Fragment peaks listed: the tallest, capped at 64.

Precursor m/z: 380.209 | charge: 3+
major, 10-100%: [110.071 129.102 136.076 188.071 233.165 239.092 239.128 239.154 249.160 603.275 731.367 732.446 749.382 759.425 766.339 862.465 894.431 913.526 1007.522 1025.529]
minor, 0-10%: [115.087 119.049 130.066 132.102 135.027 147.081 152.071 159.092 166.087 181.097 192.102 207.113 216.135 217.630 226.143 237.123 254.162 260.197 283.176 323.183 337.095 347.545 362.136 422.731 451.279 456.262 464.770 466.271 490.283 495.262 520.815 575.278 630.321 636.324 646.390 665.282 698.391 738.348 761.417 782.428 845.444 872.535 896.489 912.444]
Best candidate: LYTDRTEKL
Posterior probability: 99%
Modified residues: none
Elemental formula: C50H83N13O17
Share of listed intensity explained: 31%
Bond coverage: 6 of 8
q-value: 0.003
Protein's organism: Homo sapiens
Measured neutral mass: 1137.605 Da
Order not fixed by the main ion series: R5-E7
Fragment matches:
132.102: y1
260.197: y2
646.390: y5
761.417: y6
862.465: y7
1025.529: y8
1007.522: b8
845.444: y7-NH3
422.731: y7-H2O^2+
495.262: b8-H2O^2+
249.160: a2
136.076: Imm-Y

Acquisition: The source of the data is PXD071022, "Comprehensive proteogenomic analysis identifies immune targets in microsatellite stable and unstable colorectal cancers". The sample analysed here came from Homo sapiens. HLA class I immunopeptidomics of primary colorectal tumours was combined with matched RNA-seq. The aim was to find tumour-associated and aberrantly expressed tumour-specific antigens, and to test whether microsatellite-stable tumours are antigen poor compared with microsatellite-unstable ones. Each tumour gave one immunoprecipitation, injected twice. Conditions of this sample: material: primary tumor tissue (large intestine); clinical group: colorectal adenocarcinoma; extract: HLA class I peptides (W6/32 immunoprecipitation). No protease step here; the peptides were measured undigested. Acquisition instrument: Orbitrap Ascend.